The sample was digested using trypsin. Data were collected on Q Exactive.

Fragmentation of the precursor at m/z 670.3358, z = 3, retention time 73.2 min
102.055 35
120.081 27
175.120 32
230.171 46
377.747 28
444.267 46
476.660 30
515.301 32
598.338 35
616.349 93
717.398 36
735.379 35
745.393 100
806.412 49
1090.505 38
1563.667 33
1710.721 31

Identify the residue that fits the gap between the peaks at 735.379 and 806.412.
Between the peaks lies a gap of 71.033, matching alanine (A), for which the residue mass is 71.037.

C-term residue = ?
R, arginine.

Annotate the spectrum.
102.055  Imm-E
120.081  Imm-F
175.120  y1
230.171  tag ion
444.267  b2
515.301  b3
598.338  b4-H2O
616.349  b4
717.398  a5
735.379  y6
745.393  b5
806.412  y7
1090.505  b8

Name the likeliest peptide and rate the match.
#1 [TMT6plex]-VDATEESELAQEFGVR, 99%